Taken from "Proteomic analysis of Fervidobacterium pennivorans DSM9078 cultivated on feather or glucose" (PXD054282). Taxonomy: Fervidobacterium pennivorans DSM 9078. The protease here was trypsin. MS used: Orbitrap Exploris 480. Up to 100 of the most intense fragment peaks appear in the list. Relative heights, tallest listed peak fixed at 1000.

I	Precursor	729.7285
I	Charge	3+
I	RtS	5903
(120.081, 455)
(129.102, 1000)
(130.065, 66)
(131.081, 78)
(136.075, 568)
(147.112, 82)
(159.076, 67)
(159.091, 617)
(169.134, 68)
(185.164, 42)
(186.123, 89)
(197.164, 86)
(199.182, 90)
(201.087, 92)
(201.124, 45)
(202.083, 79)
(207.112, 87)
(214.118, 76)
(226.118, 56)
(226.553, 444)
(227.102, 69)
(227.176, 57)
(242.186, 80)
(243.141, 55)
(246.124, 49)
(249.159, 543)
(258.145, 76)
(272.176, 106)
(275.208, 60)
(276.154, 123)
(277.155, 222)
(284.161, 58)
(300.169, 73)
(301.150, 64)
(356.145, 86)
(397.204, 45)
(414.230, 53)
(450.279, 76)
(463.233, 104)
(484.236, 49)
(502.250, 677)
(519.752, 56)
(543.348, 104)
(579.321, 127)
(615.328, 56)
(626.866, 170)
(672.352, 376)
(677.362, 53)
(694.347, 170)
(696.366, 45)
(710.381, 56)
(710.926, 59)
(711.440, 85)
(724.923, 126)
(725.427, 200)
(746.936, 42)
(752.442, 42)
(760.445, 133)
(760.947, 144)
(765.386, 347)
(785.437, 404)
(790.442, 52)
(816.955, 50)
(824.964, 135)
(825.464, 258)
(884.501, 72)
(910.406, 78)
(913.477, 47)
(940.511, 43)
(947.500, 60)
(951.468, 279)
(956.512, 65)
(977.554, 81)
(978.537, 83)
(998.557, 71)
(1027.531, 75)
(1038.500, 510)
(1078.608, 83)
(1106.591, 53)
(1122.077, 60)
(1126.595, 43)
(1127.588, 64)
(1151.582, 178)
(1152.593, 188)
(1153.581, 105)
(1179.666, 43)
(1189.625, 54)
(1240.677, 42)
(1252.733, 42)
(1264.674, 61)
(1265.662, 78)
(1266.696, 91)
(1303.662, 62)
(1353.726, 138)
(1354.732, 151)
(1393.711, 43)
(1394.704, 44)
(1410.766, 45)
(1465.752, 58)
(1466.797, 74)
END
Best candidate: YLWINKELENVLGLPEEK
Conf.: high
Not ruled out: none
Mods: none
Calculated mass: 2186.1623 Da
Mass error: +0.6 ppm
Intensity explained: 41%
Assignments: 147.112 (y1); 276.154 (y2); 502.250 (y4); 615.328 (y5); 672.352 (y6); 785.437 (y7); 884.501 (y8); 998.557 (y9); 1127.588 (y10); 1240.677 (y11); 277.155 (b2); 463.233 (b3); 947.500 (b7); 1189.625 (b9); 1303.662 (b10); 956.512 (b16++); 129.102 (y1-H2O); 258.145 (y2-H2O); 484.236 (y4-H2O); 249.159 (a2); 356.145 (internal PEE); 397.204 (internal GLPE); 136.075 (imm. Y); 159.091 (imm. W)
Probable co-eluting peptide: ASFSNVLLSSTTDFDIVIKK, charge 3, m/z 729.06; its peaks: 159.076 (b2); 275.208 (y2); 1078.608 (y9); 1179.666 (y10); 1266.696 (y11); 1353.726 (y12); 1466.797 (y13)